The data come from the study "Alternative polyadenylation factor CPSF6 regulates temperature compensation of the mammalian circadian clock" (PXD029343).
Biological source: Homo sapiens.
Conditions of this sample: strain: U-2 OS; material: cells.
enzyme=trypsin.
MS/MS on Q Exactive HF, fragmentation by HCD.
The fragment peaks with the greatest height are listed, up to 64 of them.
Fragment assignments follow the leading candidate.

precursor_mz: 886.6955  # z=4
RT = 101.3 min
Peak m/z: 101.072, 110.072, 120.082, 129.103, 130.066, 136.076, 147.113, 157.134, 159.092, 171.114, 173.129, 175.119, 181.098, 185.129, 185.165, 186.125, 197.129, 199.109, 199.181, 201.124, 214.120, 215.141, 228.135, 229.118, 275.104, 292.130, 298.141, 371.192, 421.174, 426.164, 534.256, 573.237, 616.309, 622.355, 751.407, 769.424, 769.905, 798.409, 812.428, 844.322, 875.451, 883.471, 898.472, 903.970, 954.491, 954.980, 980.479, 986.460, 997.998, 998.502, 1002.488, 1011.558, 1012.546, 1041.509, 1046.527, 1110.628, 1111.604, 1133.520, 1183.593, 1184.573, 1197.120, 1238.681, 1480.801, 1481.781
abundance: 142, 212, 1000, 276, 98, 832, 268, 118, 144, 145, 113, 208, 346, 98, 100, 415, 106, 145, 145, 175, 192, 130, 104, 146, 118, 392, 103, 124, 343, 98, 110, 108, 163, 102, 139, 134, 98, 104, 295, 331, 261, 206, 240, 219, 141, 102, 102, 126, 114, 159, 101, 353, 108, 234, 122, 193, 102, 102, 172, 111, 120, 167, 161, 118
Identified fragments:
175.119: y1
616.309: y5
812.428: y7
883.471: y8
1046.527: y9
1183.593: y10
1480.801: y13
769.424: y14++
875.451: y16++
903.970: y17++
954.491: y18++
997.998: y19++
1041.509: y20++
1197.120: y23++
798.409: y23+++
426.164: b4-NH3
573.237: b5-NH3
986.460: b9-H2O
1133.520: b10-H2O
101.072: a1
157.134: internal AI-CO
171.114: internal PT-CO
173.129: internal LS-CO
181.098: internal PT-H2O
185.129: internal AI
197.129: internal PV
199.109: internal PT
201.124: internal LS
215.141: internal TI
229.118: internal DL
110.072: imm. H
120.082: imm. F
136.076: imm. Y
998.502: y19++ isotope
Candidates: {"QQADFVDLSFPTISSTGPN[Deamidated]GAIIHYAPVPETNR": "55%", "something unlisted": "45%"}
Precursor neutral mass: 3542.753 Da